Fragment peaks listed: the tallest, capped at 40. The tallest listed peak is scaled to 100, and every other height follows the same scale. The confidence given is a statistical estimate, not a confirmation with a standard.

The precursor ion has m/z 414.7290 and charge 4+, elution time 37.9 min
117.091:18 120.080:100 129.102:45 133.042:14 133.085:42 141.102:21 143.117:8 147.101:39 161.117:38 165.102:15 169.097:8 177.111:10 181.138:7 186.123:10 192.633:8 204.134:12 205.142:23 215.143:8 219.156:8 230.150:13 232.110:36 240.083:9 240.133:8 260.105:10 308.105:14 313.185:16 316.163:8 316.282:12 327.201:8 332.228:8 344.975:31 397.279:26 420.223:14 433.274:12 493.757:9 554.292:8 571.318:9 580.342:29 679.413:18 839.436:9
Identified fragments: 204.134 (y2 +GK), 332.228 (y3 +K), 433.274 (y4 +T), 580.342 (y5 +F), 679.413 (y6 +V), 839.436 (y7 +C[Carbamidomethyl]), 420.223 (y7++), 493.757 (y8++ +F), 571.318 (b6), 129.102 (y1-H2O), 186.123 (y2-H2O), 554.292 (b6-NH3), 120.080 (F immonium), 133.042 (C(cam) immonium)
Assignment: SKGLANVFC[Carbamidomethyl]VFTKGK
Certainty: 0.99
Molecular formula: C75H122N20O20S
Calculated mass: 1654.8865 Da
Bonds covered: 8 of 14

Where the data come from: The sample was obtained from Homo sapiens. Primary human proximal tubular epithelial cells treated with hormones; lysates mixed with heavy SILAC spike-in standard, digested, fractionated (about 9 fractions per sample), analysed by LC-MS/MS on a Q Exactive. Fragmentation = HCD.